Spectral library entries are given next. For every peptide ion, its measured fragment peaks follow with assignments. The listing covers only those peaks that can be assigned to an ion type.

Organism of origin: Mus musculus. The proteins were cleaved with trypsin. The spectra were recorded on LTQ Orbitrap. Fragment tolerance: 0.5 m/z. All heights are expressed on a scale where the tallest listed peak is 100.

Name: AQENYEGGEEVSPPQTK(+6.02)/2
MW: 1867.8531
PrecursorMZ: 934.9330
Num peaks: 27
479.39 6 y4
576.40 100 y5
577.50 17 y5 isotope
663.55 48 y6
664.53 13 y6 isotope
762.48 12 y7
835.58 6 y15^2+
891.55 10 y8
899.59 5 y16^2+
1020.78 3 y9
1077.64 4 y10
1090.62 7 b10-NH3
1134.78 30 y11
1135.74 8 y11 isotope
1189.54 17 b11-NH3
1190.65 10 b11-NH3 isotope
1206.44 23 b11
1207.60 12 b11 isotope
1263.78 16 y12
1264.86 5 y12 isotope
1275.66 17 b12-H2O
1276.51 25 b12-NH3
1277.62 7 b12-NH3 isotope
1293.61 60 b12
1294.59 23 b12 isotope
1426.72 4 y13
1615.87 6 b15
Reliability: 0.99

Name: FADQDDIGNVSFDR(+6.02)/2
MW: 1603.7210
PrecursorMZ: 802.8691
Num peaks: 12
443.33 26 y3
530.29 100 y4
577.16 16 b5
629.25 59 y5
692.20 13 b6
743.38 16 y6
913.42 27 y8
1028.50 31 y9
1057.44 14 b10-H2O
1058.41 21 b10-NH3
1075.28 44 b10
1143.41 83 y10
Reliability: 0.99

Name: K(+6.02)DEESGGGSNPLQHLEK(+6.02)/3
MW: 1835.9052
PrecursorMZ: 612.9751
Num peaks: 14
435.96 20 y7^2+
492.76 3 y8^2+
568.48 10 y16^3+
595.31 100 b5
643.40 5 y5-NH3
660.37 8 y5
661.46 4 y5 isotope
773.49 3 y6
842.93 18 b16^2+ or y16-H2O^2+
852.16 51 y16^2+
870.39 18 y7
871.54 3 y7 isotope
967.45 10 b10
968.50 6 b10 isotope
Reliability: 0.99

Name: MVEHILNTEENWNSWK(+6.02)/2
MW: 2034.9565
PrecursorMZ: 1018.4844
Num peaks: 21
540.31 13 y4
582.28 19 a5
610.33 88 b5
723.44 39 b6
726.50 11 y5
822.45 11 y6-H2O
837.39 17 b7
839.02 19 y13^2+
840.40 10 y6
894.49 26 y14-H2O^2+
903.50 20 y14^2+
969.58 35 y7
1009.37 31 precursor-H2O^2+
1196.67 11 b10
1199.60 29 y9
1295.65 22 y10-H2O
1313.61 57 y10
1409.61 22 y11-NH3
1426.75 100 y11
1539.72 39 y12
1610.87 12 b13
Reliability: 0.99

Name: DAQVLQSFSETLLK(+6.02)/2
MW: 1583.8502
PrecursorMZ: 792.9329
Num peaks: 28
315.06 13 b3
379.50 6 y3
414.20 25 b4
480.48 16 y4
510.28 7 b5-NH3
527.43 43 b5
609.52 9 y5
638.20 8 b6-NH3
655.36 26 b6
696.47 38 y6
700.06 11 y12^2+
742.33 17 b7
783.88 49 precursor-H2O^2+
843.57 30 y7
889.48 15 b8
930.55 76 y8
976.42 9 b9
1040.55 12 y9-H2O
1058.65 100 y9
1087.66 5 b10-H2O
1105.43 10 b10
1171.65 53 y10
1206.62 9 b11
1252.81 5 y11-H2O
1270.65 28 y11
1319.83 7 b12
1414.68 8 b13-H2O
1432.78 62 b13
Reliability: 0.99